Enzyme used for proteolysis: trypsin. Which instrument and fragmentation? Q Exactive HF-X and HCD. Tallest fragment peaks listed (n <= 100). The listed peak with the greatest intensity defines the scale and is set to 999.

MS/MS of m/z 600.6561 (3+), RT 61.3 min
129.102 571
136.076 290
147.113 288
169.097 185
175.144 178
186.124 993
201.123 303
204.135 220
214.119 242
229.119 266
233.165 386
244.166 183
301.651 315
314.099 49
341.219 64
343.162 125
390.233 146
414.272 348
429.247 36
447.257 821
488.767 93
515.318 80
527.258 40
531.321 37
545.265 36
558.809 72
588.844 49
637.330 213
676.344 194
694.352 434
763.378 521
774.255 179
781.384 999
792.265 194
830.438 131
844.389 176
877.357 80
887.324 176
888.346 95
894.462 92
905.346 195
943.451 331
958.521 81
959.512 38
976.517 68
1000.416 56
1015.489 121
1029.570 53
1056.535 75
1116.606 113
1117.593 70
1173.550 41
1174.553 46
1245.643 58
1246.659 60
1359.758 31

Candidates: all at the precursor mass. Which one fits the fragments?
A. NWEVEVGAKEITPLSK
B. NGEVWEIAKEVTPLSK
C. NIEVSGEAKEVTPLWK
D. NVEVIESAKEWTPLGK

D.

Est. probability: 99%
Explained peaks: 129.102 [y1-18], 147.113 [y1], 186.124 [a2], 204.135 [y2], 214.119 [b2], 343.162 [b3], 414.272 [y4], 515.318 [y5], 558.809 [y10^2], 830.438 [y7], 958.521 [y8], 1029.570 [y9], 1116.606 [y10], 1245.643 [y11]